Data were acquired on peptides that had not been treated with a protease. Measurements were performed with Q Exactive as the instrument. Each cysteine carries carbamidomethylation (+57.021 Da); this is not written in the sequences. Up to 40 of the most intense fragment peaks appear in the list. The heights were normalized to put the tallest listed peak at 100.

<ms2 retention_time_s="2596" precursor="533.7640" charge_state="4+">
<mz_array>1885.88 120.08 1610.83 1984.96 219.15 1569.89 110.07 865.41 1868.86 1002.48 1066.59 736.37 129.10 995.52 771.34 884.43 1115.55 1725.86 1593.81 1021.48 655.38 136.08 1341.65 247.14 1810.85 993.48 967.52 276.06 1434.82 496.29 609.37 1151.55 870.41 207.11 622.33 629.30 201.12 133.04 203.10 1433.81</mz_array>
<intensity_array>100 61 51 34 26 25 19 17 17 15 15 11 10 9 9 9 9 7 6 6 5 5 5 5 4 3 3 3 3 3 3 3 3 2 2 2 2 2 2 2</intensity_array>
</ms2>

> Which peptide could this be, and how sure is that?
FVCDIRPEIHENYRING (confidence 99%)

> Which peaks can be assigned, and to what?
110.07 immonium H | 120.08 immonium F | 133.04 immonium C(cam) | 136.08 immonium Y | 219.15 a2 | 247.14 b2 | 276.06 int(CD) | 496.29 int(IRPE) | 622.33 y5 | 629.30 y15(3+) | 736.37 y6 | 865.41 y7 | 1002.48 y8 | 1115.55 y9 | 1341.65 y11 | 1593.81 y13-17 | 1610.83 y13 | 1725.86 y14 | 1868.86 y15-17 | 1885.88 y15 | 1984.96 y16

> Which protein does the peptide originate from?
V-type proton ATPase subunit G 1 (Atp6v1g1, Q9CR51), residues 102 to 118.

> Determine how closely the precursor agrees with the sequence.
The calculated m/z equals 533.7640; accordingly, the error equals 0.0 ppm.